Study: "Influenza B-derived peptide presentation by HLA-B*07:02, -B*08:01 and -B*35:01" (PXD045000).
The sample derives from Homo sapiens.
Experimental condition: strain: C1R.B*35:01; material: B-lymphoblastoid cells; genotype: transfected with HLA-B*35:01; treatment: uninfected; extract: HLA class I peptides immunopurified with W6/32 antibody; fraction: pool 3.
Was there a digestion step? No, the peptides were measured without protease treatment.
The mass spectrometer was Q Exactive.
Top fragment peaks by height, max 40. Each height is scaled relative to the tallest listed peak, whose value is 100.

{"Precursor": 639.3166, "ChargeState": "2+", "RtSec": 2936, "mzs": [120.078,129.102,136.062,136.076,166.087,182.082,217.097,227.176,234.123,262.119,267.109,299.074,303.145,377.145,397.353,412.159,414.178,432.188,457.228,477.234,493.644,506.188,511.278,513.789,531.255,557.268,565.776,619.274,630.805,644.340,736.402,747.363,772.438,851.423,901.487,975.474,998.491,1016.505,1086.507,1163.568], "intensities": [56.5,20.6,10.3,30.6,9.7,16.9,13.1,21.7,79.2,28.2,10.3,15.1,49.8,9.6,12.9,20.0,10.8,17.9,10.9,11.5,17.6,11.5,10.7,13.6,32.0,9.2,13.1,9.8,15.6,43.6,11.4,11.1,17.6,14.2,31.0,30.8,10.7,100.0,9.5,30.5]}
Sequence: NFDEKLVEHF
Est. probability: 99%
Modifications: none
Elemental formula: C59H84N14O18
Monoisotopic mass: 1276.6088 Da
Matched intensity: 67%
Cleavages seen: 9 of 9
Fragment matches:
imm(F) 120.078
y1 166.087
a2 234.123
b2 262.119
internal-EH 267.109
y2 303.145
b3 377.145
y3-H2O 414.178
y3 432.188
b4 506.188
y4 531.255
precursor-NH3(2+) 630.805
y5 644.340
b6 747.363
y6 772.438
y7 901.487
b8 975.474
y8-H2O 998.491
y8 1016.505
y9 1163.568